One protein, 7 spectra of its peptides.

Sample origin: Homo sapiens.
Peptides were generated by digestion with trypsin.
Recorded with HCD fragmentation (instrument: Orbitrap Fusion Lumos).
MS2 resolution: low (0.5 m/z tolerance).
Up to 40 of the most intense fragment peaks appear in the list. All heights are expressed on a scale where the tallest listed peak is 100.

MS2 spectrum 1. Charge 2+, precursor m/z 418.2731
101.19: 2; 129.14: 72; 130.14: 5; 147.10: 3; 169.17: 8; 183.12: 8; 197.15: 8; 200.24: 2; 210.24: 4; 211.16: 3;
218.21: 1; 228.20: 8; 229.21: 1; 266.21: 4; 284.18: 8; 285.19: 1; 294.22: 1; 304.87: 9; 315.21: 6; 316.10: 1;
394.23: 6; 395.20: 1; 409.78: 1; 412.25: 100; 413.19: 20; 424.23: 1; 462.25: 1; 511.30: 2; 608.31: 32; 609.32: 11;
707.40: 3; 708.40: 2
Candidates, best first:
- KVPVPPAK 99%
Explained peaks:
101.19: 2 = unassigned; 129.14: 72 = y(1)-H2O; 130.14: 5 = unassigned; 147.10: 3 = y(1); 169.17: 8 = unassigned; 183.12: 8 = unassigned; 197.15: 8 = unassigned; 200.24: 2 = unassigned; 210.24: 4 = b(2)-H2O; 211.16: 3 = unassigned;
218.21: 1 = unassigned; 228.20: 8 = b(2); 229.21: 1 = unassigned; 266.21: 4 = unassigned; 284.18: 8 = unassigned; 285.19: 1 = unassigned; 294.22: 1 = unassigned; 304.87: 9 = y(6)^2; 315.21: 6 = y(3); 316.10: 1 = unassigned;
394.23: 6 = y(4)-H2O; 395.20: 1 = unassigned; 409.78: 1 = unassigned; 412.25: 100 = y(4); 413.19: 20 = y(4) M+1; 424.23: 1 = unassigned; 462.25: 1 = unassigned; 511.30: 2 = y(5); 608.31: 32 = y(6); 609.32: 11 = y(6) M+1;
707.40: 3 = y(7); 708.40: 2 = y(7) M+1

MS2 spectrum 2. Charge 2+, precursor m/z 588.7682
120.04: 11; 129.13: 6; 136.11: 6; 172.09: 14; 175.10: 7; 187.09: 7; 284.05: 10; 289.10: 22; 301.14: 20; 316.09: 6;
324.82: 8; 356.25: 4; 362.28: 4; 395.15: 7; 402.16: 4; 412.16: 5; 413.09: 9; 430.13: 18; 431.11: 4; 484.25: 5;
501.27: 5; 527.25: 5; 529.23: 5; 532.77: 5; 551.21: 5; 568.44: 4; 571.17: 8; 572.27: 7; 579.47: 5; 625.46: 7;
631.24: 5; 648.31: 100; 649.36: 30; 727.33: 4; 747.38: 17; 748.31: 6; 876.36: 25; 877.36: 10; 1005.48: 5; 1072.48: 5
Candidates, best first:
- NGEEVPFDNR 99%
Explained peaks:
120.04: 11 = F immonium; 129.13: 6 = unassigned; 136.11: 6 = unassigned; 172.09: 14 = b(2); 175.10: 7 = y(1); 187.09: 7 = unassigned; 284.05: 10 = b(3)-NH3; 289.10: 22 = y(2); 301.14: 20 = b(3); 316.09: 6 = unassigned;
324.82: 8 = y(5)^2; 356.25: 4 = unassigned; 362.28: 4 = unassigned; 395.15: 7 = unassigned; 402.16: 4 = a(4); 412.16: 5 = b(4)-H2O; 413.09: 9 = b(4)-NH3; 430.13: 18 = b(4); 431.11: 4 = b(4) M+1; 484.25: 5 = unassigned;
501.27: 5 = a(5); 527.25: 5 = unassigned; 529.23: 5 = b(5); 532.77: 5 = unassigned; 551.21: 5 = y(4); 568.44: 4 = unassigned; 571.17: 8 = unassigned; 572.27: 7 = unassigned; 579.47: 5 = unassigned; 625.46: 7 = unassigned;
631.24: 5 = y(5)-NH3; 648.31: 100 = y(5); 649.36: 30 = y(5) M+1; 727.33: 4 = unassigned; 747.38: 17 = y(6); 748.31: 6 = y(6) M+1; 876.36: 25 = y(7); 877.36: 10 = y(7) M+1; 1005.48: 5 = y(8); 1072.48: 5 = unassigned

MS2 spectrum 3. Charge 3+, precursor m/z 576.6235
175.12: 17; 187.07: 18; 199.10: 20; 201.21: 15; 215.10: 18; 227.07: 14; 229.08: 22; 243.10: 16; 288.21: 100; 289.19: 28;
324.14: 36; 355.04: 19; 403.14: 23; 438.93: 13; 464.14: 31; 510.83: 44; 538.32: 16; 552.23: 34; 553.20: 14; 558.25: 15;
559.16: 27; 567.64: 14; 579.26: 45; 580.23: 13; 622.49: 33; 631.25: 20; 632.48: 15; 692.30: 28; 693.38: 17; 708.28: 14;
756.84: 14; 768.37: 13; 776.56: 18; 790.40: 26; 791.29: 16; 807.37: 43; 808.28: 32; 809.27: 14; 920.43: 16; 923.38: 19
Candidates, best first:
- EILEPPEIDLDASMR 99%
Explained peaks:
175.12: 17 = y(1); 187.07: 18 = unassigned; 199.10: 20 = unassigned; 201.21: 15 = unassigned; 215.10: 18 = a(2); 227.07: 14 = unassigned; 229.08: 22 = unassigned; 243.10: 16 = b(2); 288.21: 100 = y(2)-H2O; 289.19: 28 = unassigned;
324.14: 36 = unassigned; 355.04: 19 = unassigned; 403.14: 23 = unassigned; 438.93: 13 = unassigned; 464.14: 31 = y(4); 510.83: 44 = unassigned; 538.32: 16 = unassigned; 552.23: 34 = unassigned; 553.20: 14 = unassigned; 558.25: 15 = unassigned;
559.16: 27 = unassigned; 567.64: 14 = unassigned; 579.26: 45 = y(5); 580.23: 13 = y(5) M+1; 622.49: 33 = y(11)^2; 631.25: 20 = unassigned; 632.48: 15 = unassigned; 692.30: 28 = y(6); 693.38: 17 = unassigned; 708.28: 14 = unassigned;
756.84: 14 = unassigned; 768.37: 13 = b(14)-H2O^2; 776.56: 18 = unassigned; 790.40: 26 = b(7)-H2O or y(7)-NH3; 791.29: 16 = unassigned; 807.37: 43 = y(7); 808.28: 32 = unassigned; 809.27: 14 = unassigned; 920.43: 16 = y(8); 923.38: 19 = unassigned

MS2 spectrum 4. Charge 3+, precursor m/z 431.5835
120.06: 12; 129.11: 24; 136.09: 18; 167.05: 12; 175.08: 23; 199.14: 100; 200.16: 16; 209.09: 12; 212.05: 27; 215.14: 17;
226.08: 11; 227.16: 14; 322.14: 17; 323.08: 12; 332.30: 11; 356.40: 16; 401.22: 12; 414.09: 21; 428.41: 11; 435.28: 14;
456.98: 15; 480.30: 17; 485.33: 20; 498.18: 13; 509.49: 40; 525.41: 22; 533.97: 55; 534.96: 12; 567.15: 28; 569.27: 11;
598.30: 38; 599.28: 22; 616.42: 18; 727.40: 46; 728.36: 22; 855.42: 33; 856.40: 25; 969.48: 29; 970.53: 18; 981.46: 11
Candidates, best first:
- LIPNKEYIFR 99%
Explained peaks:
120.06: 12 = F immonium; 129.11: 24 = unassigned; 136.09: 18 = Y immonium; 167.05: 12 = unassigned; 175.08: 23 = y(1); 199.14: 100 = a(2); 200.16: 16 = unassigned; 209.09: 12 = b(2)-H2O; 212.05: 27 = unassigned; 215.14: 17 = unassigned;
226.08: 11 = unassigned; 227.16: 14 = b(2); 322.14: 17 = y(2); 323.08: 12 = unassigned; 332.30: 11 = unassigned; 356.40: 16 = y(8)^3; 401.22: 12 = unassigned; 414.09: 21 = unassigned; 428.41: 11 = y(6)^2; 435.28: 14 = y(3);
456.98: 15 = unassigned; 480.30: 17 = unassigned; 485.33: 20 = y(7)^2; 498.18: 13 = unassigned; 509.49: 40 = unassigned; 525.41: 22 = unassigned; 533.97: 55 = y(8)^2; 534.96: 12 = unassigned; 567.15: 28 = unassigned; 569.27: 11 = unassigned;
598.30: 38 = y(4); 599.28: 22 = unassigned; 616.42: 18 = unassigned; 727.40: 46 = y(5); 728.36: 22 = y(5) M+1; 855.42: 33 = y(6); 856.40: 25 = unassigned; 969.48: 29 = y(7); 970.53: 18 = y(7) M+1; 981.46: 11 = unassigned

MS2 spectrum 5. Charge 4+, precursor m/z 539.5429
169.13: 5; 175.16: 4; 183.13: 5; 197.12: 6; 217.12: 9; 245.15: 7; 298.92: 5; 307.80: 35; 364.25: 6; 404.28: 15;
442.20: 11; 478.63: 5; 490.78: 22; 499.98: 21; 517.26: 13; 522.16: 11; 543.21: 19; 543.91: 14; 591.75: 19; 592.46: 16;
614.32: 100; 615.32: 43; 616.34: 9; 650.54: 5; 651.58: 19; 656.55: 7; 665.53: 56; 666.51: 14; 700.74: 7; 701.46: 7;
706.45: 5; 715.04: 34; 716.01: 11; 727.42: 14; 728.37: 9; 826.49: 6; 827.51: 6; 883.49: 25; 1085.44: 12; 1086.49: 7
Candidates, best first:
- RKGEVQEEEPFVLPLTQR 99%
Explained peaks:
169.13: 5 = unassigned; 175.16: 4 = y(1); 183.13: 5 = unassigned; 197.12: 6 = unassigned; 217.12: 9 = unassigned; 245.15: 7 = unassigned; 298.92: 5 = unassigned; 307.80: 35 = y(5)^2; 364.25: 6 = y(6)^2; 404.28: 15 = y(3);
442.20: 11 = unassigned; 478.63: 5 = b(8)^2; 490.78: 22 = unassigned; 499.98: 21 = unassigned; 517.26: 13 = y(4); 522.16: 11 = unassigned; 543.21: 19 = b(9)^2; 543.91: 14 = unassigned; 591.75: 19 = unassigned; 592.46: 16 = unassigned;
614.32: 100 = y(5); 615.32: 43 = y(5) M+1; 616.34: 9 = unassigned; 650.54: 5 = unassigned; 651.58: 19 = unassigned; 656.55: 7 = unassigned; 665.53: 56 = b(11)^2; 666.51: 14 = unassigned; 700.74: 7 = unassigned; 701.46: 7 = unassigned;
706.45: 5 = unassigned; 715.04: 34 = b(12)^2; 716.01: 11 = unassigned; 727.42: 14 = y(6); 728.37: 9 = y(6) M+1; 826.49: 6 = y(7); 827.51: 6 = unassigned; 883.49: 25 = unassigned; 1085.44: 12 = b(9); 1086.49: 7 = b(9) M+1

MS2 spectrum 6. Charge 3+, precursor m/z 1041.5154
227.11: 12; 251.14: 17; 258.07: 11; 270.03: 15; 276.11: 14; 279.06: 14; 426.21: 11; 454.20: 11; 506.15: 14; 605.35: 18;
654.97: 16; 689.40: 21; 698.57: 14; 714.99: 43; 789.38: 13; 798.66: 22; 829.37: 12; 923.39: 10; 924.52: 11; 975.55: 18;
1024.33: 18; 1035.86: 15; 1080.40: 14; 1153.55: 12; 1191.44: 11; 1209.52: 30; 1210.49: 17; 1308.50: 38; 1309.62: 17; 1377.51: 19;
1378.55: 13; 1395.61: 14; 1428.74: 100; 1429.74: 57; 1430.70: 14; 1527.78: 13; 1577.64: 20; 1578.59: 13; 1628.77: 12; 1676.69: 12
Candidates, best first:
- MFFASHTEEEVSVTVPEVQKEIVTEEK 99%
Explained peaks:
227.11: 12 = unassigned; 251.14: 17 = a(2); 258.07: 11 = y(2)-H2O; 270.03: 15 = unassigned; 276.11: 14 = y(2); 279.06: 14 = b(2); 426.21: 11 = b(3); 454.20: 11 = unassigned; 506.15: 14 = y(4); 605.35: 18 = y(5) or b(10)^2;
654.97: 16 = b(11)^2; 689.40: 21 = unassigned; 698.57: 14 = b(12)^2; 714.99: 43 = y(12)^2; 789.38: 13 = b(14)-H2O^2; 798.66: 22 = b(14)^2; 829.37: 12 = y(7)-H2O; 923.39: 10 = a(8); 924.52: 11 = unassigned; 975.55: 18 = y(8);
1024.33: 18 = unassigned; 1035.86: 15 = precursor-H2O^3; 1080.40: 14 = b(9); 1153.55: 12 = unassigned; 1191.44: 11 = b(10)-H2O; 1209.52: 30 = b(10); 1210.49: 17 = b(10) M+1; 1308.50: 38 = b(11); 1309.62: 17 = b(11) M+1; 1377.51: 19 = b(12)-H2O;
1378.55: 13 = b(12)-H2O M+1; 1395.61: 14 = b(12); 1428.74: 100 = y(12); 1429.74: 57 = y(12) M+1; 1430.70: 14 = unassigned; 1527.78: 13 = y(13); 1577.64: 20 = b(14)-H2O; 1578.59: 13 = b(14)-H2O M+1; 1628.77: 12 = y(14); 1676.69: 12 = b(15)-H2O

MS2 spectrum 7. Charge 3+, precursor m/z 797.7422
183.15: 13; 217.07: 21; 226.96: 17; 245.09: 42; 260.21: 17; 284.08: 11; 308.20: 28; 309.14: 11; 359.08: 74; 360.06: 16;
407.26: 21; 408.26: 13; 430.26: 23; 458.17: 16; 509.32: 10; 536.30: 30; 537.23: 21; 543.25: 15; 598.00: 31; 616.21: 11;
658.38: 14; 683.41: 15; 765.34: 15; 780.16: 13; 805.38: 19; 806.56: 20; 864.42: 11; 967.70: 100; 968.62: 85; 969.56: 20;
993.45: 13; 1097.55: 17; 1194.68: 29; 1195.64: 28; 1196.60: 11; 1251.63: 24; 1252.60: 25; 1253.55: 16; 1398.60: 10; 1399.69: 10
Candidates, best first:
- DENVPPIVEFGPEYFDGLIIK 99%
Explained peaks:
183.15: 13 = unassigned; 217.07: 21 = a(2); 226.96: 17 = b(2)-H2O; 245.09: 42 = b(2); 260.21: 17 = y(2); 284.08: 11 = unassigned; 308.20: 28 = unassigned; 309.14: 11 = unassigned; 359.08: 74 = b(3); 360.06: 16 = b(3) M+1;
407.26: 21 = unassigned; 408.26: 13 = unassigned; 430.26: 23 = unassigned; 458.17: 16 = b(4); 509.32: 10 = unassigned; 536.30: 30 = unassigned; 537.23: 21 = unassigned; 543.25: 15 = y(5); 598.00: 31 = y(10)^2; 616.21: 11 = unassigned;
658.38: 14 = y(6); 683.41: 15 = unassigned; 765.34: 15 = b(7); 780.16: 13 = unassigned; 805.38: 19 = y(7); 806.56: 20 = unassigned; 864.42: 11 = b(8); 967.70: 100 = y(17)^2; 968.62: 85 = unassigned; 969.56: 20 = unassigned;
993.45: 13 = b(9); 1097.55: 17 = y(9); 1194.68: 29 = y(10); 1195.64: 28 = unassigned; 1196.60: 11 = unassigned; 1251.63: 24 = y(11); 1252.60: 25 = unassigned; 1253.55: 16 = unassigned; 1398.60: 10 = y(12); 1399.69: 10 = y(12) M+1

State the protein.
Titin (TTN, Q8WZ42).